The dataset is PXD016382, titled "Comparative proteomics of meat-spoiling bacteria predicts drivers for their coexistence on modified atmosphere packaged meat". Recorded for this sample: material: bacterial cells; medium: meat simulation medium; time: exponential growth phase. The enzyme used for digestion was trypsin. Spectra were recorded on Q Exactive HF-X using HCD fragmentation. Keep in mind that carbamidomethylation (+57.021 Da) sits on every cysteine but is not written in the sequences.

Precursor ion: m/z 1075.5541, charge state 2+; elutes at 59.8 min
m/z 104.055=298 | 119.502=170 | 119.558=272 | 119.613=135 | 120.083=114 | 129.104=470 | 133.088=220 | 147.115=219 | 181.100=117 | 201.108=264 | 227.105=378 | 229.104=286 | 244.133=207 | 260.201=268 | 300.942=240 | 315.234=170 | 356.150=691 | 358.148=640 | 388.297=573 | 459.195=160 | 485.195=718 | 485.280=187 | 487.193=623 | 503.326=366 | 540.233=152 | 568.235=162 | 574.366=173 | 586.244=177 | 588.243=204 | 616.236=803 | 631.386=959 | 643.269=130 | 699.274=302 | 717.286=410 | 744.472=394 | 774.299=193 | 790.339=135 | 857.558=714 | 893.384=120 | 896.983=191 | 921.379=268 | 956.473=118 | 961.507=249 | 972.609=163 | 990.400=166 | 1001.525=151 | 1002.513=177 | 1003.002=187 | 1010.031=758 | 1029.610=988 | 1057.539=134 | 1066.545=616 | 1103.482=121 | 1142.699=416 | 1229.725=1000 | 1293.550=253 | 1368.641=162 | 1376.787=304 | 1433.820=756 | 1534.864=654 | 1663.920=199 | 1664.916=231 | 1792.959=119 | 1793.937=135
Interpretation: MPEEETGFSLGDLLGADKLK 0.99
Elemental formula: C94H152N22O33S | Calculated mass: 2149.0613 Da | Error: +15.0 ppm | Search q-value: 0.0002 | Species: Brochothrix thermosphacta
Ion assignments:
m/z 104.055=298 "immonium M" | 119.502=170 "unassigned" | 119.558=272 "unassigned" | 119.613=135 "unassigned" | 120.083=114 "immonium F" | 129.104=470 "y1-H2O" | 133.088=220 "unassigned" | 147.115=219 "y1" | 181.100=117 "unassigned" | 201.108=264 "a2" | 227.105=378 "int. PE" | 229.104=286 "b2" | 244.133=207 "int. DK" | 260.201=268 "y2" | 300.942=240 "unassigned" | 315.234=170 "unassigned" | 356.150=691 "int. PEE" | 358.148=640 "b3" | 388.297=573 "y3" | 459.195=160 "a4" | 485.195=718 "int. PEEE" | 485.280=187 "unassigned" | 487.193=623 "b4" | 503.326=366 "y4" | 540.233=152 "unassigned" | 568.235=162 "unassigned" | 574.366=173 "y5" | 586.244=177 "int. PEEET" | 588.243=204 "a5" | 616.236=803 "b5" | 631.386=959 "y6" | 643.269=130 "int. PEEETG" | 699.274=302 "b6-H2O" | 717.286=410 "b6" | 744.472=394 "y7" | 774.299=193 "unassigned" | 790.339=135 "unassigned" | 857.558=714 "y8" | 893.384=120 "a8" | 896.983=191 "y17(2+)" | 921.379=268 "b8" | 956.473=118 "unassigned" | 961.507=249 "y18(2+)" | 972.609=163 "unassigned" | 990.400=166 "b9-H2O" | 1001.525=151 "y19-NH3(2+)" | 1002.513=177 "unassigned" | 1003.002=187 "unassigned" | 1010.031=758 "y19(2+)" | 1029.610=988 "y10" | 1057.539=134 "unassigned" | 1066.545=616 "p-H2O(2+)" | 1103.482=121 "b10-H2O" | 1142.699=416 "y11" | 1229.725=1000 "y12" | 1293.550=253 "b12" | 1368.641=162 "unassigned" | 1376.787=304 "y13" | 1433.820=756 "y14" | 1534.864=654 "y15" | 1663.920=199 "y16" | 1664.916=231 "y16 13C" | 1792.959=119 "y17" | 1793.937=135 "unassigned"